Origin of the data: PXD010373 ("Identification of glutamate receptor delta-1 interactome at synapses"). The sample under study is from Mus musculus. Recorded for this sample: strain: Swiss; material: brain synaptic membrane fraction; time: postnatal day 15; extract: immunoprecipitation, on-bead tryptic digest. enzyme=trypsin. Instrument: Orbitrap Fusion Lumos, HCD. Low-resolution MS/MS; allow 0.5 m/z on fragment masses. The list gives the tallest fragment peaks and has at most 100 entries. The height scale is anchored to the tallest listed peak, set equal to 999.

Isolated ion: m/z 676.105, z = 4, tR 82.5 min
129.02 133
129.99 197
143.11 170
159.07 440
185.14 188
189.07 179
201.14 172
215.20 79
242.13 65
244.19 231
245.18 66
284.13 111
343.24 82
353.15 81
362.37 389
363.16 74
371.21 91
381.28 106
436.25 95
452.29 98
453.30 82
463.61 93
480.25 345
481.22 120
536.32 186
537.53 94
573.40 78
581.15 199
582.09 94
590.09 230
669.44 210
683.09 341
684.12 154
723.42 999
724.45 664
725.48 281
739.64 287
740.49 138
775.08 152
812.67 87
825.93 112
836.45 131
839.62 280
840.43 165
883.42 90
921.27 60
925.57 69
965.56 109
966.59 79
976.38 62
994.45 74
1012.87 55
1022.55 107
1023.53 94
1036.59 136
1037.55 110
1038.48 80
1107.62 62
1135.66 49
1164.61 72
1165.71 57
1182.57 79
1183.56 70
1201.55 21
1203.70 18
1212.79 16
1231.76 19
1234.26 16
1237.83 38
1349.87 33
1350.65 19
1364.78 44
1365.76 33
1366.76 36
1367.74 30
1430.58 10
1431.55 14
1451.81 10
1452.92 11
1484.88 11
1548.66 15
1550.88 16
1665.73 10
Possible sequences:
  STPPTRNEPTTPSWLAEIPPWVPK 99%
Elemental formula: C125H189N31O36
Theoretical neutral mass: 2700.3912 Da
Intensity explained: 36%
Bond coverage: 10 of 23
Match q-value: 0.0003
Protein's organism: Mus musculus
Measured neutral mass: 2700.391 Da
Stretches of unproven order: S1-T2, P3-E8, P9-T11, P12-S13, W14-L15, P19-W21, P23-K24
Marked peaks: 723.42 y6; 159.07 imm(W); 362.37 y6 2+; 244.19 y2; 129.99 y1-NH3; 189.07 b2; 1036.59 y9; 129.02 y1-H2O; 836.45 y7; 1037.55 y9 iso1; 965.56 y8; 1022.55 y18-H2O 2+; 883.42 b8; 343.24 y3; 1182.57 b11; 966.59 y8 iso1; 1164.61 b11-H2O; 1183.56 b11 iso1; 1165.71 b11-H2O iso1; 1366.76 b13; 1367.74 b13 iso1; 1665.73 b15